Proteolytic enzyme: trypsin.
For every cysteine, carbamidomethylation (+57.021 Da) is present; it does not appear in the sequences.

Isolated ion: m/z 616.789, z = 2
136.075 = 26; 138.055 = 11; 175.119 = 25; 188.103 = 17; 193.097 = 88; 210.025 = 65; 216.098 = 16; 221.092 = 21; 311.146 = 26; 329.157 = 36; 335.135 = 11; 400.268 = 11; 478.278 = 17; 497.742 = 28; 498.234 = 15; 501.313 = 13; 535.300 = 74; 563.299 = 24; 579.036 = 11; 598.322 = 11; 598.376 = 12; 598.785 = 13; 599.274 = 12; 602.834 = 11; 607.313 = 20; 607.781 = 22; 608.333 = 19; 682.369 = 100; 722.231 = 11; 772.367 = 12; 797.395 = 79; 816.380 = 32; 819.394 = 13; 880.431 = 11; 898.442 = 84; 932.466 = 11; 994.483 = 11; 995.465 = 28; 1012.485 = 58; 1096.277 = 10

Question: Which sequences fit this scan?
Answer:
#1 GYNTDFGGFVR, 0.99

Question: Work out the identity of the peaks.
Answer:
y6	682.37
a2	193.10
y8	898.44
y7	797.40
y5	535.30
y9	1012.49
y9-18^2+	497.74
y9-17	995.47
Y immonium	136.08
y1	175.12
precursor-18^2+	607.78
b2	221.09
internal-NT-28	188.10
y4	478.28
internal-NT	216.10
y9-17^2+	498.23
b3	335.14
y9-18	994.48
y8-18	880.43

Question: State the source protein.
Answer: Shikimate dehydrogenase (NADP(+)) (aroE, Q3ZZN3), residues 102 to 112.

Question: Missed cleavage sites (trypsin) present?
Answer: No missed sites.

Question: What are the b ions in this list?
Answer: b2 and b3.

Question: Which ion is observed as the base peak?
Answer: m/z 682.369: y6, the last 6 residues (FGGFVR), charge 1+.